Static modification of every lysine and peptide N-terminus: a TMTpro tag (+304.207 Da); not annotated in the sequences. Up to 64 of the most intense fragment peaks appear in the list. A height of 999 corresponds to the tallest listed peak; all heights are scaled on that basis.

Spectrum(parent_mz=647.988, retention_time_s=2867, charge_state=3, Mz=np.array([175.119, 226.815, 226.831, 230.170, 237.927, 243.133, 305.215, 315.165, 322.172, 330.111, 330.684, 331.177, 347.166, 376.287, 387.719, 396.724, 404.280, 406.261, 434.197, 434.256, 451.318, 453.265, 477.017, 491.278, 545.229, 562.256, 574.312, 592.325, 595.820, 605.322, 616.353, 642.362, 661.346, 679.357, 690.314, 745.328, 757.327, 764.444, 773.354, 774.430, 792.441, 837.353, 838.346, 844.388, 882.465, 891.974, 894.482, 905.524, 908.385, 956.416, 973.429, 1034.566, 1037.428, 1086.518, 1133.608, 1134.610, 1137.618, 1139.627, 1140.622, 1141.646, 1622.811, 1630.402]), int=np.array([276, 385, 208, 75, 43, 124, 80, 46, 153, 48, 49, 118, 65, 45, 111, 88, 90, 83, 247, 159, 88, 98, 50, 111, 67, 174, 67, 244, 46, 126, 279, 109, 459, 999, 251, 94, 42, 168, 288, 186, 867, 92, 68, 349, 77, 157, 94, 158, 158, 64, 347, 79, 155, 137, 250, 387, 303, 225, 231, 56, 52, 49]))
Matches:
  EGTSIIEAM[Oxidation]QQSGDR: 0.99
Modifications: oxidation on M9; Monoisotopic mass: 1940.9434 Da; Share of listed intensity explained: 59%; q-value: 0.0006; Observed mass: 1940.942 Da; Stretches of unproven order: G13-D14
Fragment annotation:
ion	m/z
b4	679.36
b5	792.44
b4-18	661.35
y8-64	844.39
y9-64	973.43
y7-64	773.35
y1	175.12
y6	690.31
y4	434.20
b3	592.33
b5-18	774.43
y5	562.26
a5	764.44
b1	434.26
b6	905.52
y8	908.39
y9	1037.43
y10-64	1086.52
internal-IE	243.13
b2	491.28
y7	837.35
a1	406.26
tag ion	305.22
b7	1034.57
y5-17	545.23
b3-18	574.31
y3	347.17

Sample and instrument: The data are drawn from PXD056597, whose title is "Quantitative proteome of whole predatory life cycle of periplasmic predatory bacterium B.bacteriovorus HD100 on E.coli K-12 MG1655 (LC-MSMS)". Material from Bdellovibrio bacteriovorus HD100 was analysed. Recorded for this sample: strain: HD100 and K-12 MG1655; material: cell pellet; genotype: wild type; medium: Ca/HEPES buffer. Proteins were proteolysed with trypsin. Spectra from Orbitrap Fusion Lumos.